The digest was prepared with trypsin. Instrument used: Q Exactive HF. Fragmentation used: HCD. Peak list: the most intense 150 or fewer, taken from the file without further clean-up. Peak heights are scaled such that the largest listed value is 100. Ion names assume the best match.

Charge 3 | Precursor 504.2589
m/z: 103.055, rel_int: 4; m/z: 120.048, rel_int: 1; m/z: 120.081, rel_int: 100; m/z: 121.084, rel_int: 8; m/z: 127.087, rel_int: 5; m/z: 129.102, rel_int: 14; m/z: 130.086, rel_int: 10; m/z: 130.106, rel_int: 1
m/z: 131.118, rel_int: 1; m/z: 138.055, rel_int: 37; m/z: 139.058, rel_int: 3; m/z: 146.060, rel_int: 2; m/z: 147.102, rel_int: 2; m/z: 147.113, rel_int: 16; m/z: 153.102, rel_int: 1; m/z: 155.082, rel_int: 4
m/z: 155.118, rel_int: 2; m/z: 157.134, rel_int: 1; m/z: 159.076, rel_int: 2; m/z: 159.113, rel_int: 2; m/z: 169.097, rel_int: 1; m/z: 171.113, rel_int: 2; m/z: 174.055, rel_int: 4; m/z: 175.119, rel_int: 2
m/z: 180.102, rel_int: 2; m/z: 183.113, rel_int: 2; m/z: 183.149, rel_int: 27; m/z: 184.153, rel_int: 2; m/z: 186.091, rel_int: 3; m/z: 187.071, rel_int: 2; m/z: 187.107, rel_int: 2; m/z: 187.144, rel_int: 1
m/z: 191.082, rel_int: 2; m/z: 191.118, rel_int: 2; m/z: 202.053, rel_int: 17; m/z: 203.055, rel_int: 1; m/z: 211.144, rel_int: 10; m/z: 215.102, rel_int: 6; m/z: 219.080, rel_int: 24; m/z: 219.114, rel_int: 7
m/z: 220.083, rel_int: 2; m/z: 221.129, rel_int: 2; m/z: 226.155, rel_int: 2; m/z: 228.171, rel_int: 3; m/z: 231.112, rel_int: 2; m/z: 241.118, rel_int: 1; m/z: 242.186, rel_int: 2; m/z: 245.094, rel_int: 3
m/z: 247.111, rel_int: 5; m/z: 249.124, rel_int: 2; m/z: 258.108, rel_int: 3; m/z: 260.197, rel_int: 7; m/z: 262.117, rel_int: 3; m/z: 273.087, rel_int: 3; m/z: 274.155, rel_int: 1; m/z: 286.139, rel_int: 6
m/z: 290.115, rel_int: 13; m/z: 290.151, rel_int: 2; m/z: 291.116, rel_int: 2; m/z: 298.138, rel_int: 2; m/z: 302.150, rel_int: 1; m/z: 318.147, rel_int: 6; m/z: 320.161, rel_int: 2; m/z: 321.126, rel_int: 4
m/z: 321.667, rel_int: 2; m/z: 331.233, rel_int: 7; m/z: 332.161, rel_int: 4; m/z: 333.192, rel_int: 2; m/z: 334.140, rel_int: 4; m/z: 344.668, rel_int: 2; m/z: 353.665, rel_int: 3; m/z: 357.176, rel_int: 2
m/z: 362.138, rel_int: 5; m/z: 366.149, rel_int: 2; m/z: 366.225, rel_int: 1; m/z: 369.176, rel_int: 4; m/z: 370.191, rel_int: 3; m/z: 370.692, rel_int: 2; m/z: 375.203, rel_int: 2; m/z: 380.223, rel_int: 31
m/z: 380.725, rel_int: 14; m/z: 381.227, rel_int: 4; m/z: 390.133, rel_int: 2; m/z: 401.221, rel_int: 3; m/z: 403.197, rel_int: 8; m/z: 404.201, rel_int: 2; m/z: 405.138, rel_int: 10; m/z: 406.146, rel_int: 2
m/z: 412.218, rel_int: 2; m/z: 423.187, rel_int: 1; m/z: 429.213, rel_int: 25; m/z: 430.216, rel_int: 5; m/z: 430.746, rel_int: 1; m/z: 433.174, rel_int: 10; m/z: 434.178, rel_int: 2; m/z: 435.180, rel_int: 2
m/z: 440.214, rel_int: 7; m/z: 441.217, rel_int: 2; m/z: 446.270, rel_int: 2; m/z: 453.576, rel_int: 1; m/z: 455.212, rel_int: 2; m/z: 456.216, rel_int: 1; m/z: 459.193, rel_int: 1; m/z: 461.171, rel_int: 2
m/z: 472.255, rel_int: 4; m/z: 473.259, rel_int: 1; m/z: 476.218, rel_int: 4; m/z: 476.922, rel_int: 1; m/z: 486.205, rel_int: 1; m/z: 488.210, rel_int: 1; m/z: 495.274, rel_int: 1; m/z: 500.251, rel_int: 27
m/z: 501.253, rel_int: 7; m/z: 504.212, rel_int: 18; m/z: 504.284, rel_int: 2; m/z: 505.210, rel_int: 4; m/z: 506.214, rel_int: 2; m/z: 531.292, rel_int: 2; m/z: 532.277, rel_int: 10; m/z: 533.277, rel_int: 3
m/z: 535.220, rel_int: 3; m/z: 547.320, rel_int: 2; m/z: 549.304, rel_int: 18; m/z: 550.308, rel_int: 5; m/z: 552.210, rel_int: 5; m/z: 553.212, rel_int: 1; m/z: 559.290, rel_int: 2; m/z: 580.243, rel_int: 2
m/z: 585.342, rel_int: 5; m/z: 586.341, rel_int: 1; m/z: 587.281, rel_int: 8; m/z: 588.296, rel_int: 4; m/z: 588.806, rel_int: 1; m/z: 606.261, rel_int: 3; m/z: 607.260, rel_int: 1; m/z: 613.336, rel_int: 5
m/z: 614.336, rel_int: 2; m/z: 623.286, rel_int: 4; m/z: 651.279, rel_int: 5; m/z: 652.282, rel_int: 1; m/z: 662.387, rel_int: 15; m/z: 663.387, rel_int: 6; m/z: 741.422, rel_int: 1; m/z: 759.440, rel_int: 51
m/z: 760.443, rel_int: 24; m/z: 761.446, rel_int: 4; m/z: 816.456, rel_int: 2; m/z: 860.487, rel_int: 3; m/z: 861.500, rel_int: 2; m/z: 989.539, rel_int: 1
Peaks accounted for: 147.113 = y1+, 260.197 = y2+, 331.233 = y3+, 549.304 = y4+, 662.387 = y5+, 759.440 = y6+, 380.223 = y6++, 860.487 = y7+, 430.746 = y7++, 219.080 = b2+, 318.147 = b3+, 433.174 = b4+, 651.279 = b6+, 129.102 = y1-H2O+, 130.086 = y1-NH3+, 242.186 = y2-H2O+, 532.277 = y4-NH3+, 989.539 = y8-H2O+, 495.274 = y8-H2O++, 531.292 = y9-NH3++, 155.082 = b2-CH4SO+, 369.176 = b4-CH4SO+, 440.214 = b5-CH4SO+, 486.205 = b5-H2O+, 587.281 = b6-CH4SO+, 191.082 = a2+, 290.151 = a3+, 623.286 = a6+, 159.076 = internal DA-CO, 183.149 = internal PI-CO, 187.071 = internal DA, 187.107 = internal VD-CO, 191.118 = internal AF-CO, 211.144 = internal PI, 215.102 = internal VD, 219.114 = internal AF, 221.129 = internal FT-CO, 231.112 = internal FT-H2O, 247.111 = internal M[+15.9949]V, 249.124 = internal FT, 262.117 = internal W[+31.9898]A-CO, 286.139 = internal VDA, 290.115 = internal W[+31.9898]A, 302.150 = internal AFT-H2O, 320.161 = internal AFT, 332.161 = internal IW[+31.9898], 334.140 = internal DAF, 362.138 = internal M[+15.9949]VD, 403.197 = internal IW[+31.9898]A, 429.213 = internal PIW[+31.9898], 500.251 = internal PIW[+31.9898]A, 613.336 = internal PIW[+31.9898]AL, 120.081 = imm F, 121.084 = imm F 13C, 130.106 = y1-H2O+ 13C, 184.153 = internal PI-CO 13C, 220.083 = b2+ 13C, 291.116 = internal W[+31.9898]A 13C, 380.725 = y6++ 13C, 381.227 = y6++ 13C2, 404.201 = internal IW[+31.9898]A 13C, 430.216 = internal PIW[+31.9898] 13C, 434.178 = b4+ 13C, 441.217 = b5-CH4SO+ 13C, 501.253 = internal PIW[+31.9898]A 13C, 533.277 = y4-NH3+ 13C, 550.308 = y4+ 13C, 614.336 = internal PIW[+31.9898]AL 13C, 652.282 = b6+ 13C, 663.387 = y5+ 13C, 760.443 = y6+ 13C, 761.446 = y6+ 13C2
Match: AM[+15.9949]VDAFTPIW[+31.9898]ALK
Confidence: good, 90%
Calculated mass: 1509.7538 Da
Share of listed intensity explained: 72%
Neutral mass: 1509.755 Da
Residues whose order the peaks leave open: A1-M2, A5-F6